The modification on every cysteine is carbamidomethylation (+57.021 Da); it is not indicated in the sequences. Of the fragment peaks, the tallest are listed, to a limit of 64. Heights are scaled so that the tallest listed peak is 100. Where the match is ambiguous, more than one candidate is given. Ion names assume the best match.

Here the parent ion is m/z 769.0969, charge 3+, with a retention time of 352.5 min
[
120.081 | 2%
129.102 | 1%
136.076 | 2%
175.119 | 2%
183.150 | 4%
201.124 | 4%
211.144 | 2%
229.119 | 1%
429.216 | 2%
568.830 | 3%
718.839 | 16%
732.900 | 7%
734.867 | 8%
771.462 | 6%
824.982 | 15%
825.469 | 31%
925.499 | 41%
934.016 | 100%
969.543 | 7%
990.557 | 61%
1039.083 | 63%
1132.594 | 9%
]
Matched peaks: y1 at 175.119, y9²⁺ at 568.830, y14²⁺ at 824.982, y15²⁺ at 934.016, y16²⁺ at 990.557, y17²⁺ at 1039.083, b2 at 229.119, y15-NH3²⁺ at 925.499, a2 at 201.124, int. IP-CO at 183.150, int. IP at 211.144, int. PIW[Dioxidation] at 429.216, imm F at 120.081, imm Y at 136.076
Leading candidate: DIPIW[Dioxidation]GTLIQYIRPVFVSR
Estimated probability: 0.40
Observed mass: 2304.269 Da

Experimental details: The study's record names Homo sapiens and Toxoplasma gondii RH. The study tests whether the transcription factors AP2XII-1 and AP2XI-2 repress merozoite genes in Toxoplasma tachyzoites. Human fibroblasts were infected with an RH strain in which both factors carry auxin-inducible degrons. The cells were treated with indole-3-acetic acid for 24, 32 or 48 h or mock-treated, and whole-proteome changes were measured in three biological replicates per condition. Experimental condition: strain: RH AP2XII-1 mAID / AP2XI-2 mAID; material: infected human foreskin fibroblast cells; genotype: AP2XII-1 and AP2XI-2 conditional double knockdown (auxin-inducible degron); treatment: indole-3-acetic acid (AP2 depletion); time: 48 h; medium: DMEM with 10% fetal bovine serum. The peptides come from proteins digested with trypsin. The peptides were measured on Q Exactive HF.